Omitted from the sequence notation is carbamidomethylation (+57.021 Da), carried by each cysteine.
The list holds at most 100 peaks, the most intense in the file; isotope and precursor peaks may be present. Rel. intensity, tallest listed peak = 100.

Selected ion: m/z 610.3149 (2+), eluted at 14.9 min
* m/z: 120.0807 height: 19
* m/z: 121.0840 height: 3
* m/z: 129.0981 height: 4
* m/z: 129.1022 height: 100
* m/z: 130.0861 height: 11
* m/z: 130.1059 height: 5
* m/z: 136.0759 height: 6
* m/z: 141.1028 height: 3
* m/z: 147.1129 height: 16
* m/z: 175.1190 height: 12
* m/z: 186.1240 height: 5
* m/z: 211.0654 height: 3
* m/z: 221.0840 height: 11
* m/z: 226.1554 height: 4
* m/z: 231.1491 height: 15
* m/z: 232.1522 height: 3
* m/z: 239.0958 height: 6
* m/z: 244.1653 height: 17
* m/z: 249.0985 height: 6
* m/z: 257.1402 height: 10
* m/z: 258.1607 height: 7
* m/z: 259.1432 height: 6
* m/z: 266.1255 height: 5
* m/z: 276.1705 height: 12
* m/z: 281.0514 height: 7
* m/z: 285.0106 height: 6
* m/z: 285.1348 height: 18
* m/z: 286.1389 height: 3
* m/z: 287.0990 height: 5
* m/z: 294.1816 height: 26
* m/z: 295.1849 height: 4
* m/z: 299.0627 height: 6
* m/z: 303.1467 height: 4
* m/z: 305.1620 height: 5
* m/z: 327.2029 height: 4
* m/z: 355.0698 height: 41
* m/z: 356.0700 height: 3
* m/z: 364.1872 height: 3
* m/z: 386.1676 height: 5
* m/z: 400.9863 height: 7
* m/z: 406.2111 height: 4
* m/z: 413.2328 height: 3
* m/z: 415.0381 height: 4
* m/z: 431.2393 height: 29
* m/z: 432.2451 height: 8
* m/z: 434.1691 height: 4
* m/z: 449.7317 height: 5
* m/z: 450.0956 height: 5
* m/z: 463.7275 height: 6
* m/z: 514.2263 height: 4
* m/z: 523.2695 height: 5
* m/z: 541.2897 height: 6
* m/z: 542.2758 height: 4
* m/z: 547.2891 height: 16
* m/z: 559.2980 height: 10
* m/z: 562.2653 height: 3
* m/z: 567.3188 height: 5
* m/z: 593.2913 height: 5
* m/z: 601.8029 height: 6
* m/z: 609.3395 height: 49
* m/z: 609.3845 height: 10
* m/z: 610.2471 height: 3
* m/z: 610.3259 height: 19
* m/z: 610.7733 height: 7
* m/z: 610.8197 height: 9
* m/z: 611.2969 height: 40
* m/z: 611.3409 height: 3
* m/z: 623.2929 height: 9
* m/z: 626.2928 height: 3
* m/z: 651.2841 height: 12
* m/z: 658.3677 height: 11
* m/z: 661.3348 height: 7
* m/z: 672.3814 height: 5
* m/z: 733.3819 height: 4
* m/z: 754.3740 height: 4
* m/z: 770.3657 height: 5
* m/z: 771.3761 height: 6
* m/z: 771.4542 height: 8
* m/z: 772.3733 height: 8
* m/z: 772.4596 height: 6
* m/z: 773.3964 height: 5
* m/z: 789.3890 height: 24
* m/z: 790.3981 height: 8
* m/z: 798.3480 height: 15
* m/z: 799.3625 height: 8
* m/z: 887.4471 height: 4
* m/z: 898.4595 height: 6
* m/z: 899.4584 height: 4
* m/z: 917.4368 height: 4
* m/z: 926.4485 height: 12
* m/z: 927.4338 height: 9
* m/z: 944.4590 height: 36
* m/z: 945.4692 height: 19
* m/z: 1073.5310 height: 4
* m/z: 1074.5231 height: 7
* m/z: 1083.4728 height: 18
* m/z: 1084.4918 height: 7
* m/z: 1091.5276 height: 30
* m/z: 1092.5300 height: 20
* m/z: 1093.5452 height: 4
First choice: KFGNDVQHFK
Reliability: very high
Precursor error: +0.6 ppm; Matched intensity: 48%; Cleavages seen: 8 of 9; From protein: Growth factor receptor-bound protein 2 (GRB2, P62993)
Interpreted peaks: y1-H2O 129.1022, y8 944.4590, y9 1091.5276, y3 431.2393, y2 294.1816, b7 789.3890, y9 M+1 1092.5300, F immonium 120.0807, y8 M+1 945.4692, y1 147.1129, b8 926.4485, b2 276.1705, y1-NH3 130.0861, y5 658.3677, y4 559.2980, y8-NH3 927.4338, y3 M+1 432.2451, b7 M+1 790.3981, b2-H2O 258.1607, b6 661.3348, precursor-NH3(2+) 601.8029, b8(2+) 463.7275, y4-H2O 541.2897, b7-H2O 771.3761, b2-NH3 259.1432, a8 898.4595, y6 773.3964, internal GNDV 386.1676, internal GND 287.0990, y1-H2O M+1 130.1059, y4-NH3 542.2758, internal FGND 434.1691, a8 M+1 899.4584, y2 M+1 295.1849, y3-H2O 413.2328, b5 562.2653, F immonium M+1 121.0840

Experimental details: The sample derives from Homo sapiens. Experimental condition: clinical group: histologically normal; time: adult; material: monocytes; extract: basic reversed-phase peptide fractionation; method: basic reversed-phase fractionation, LTQ Orbitrap Elite; fraction: 19. Note that fragmentation was by HCD.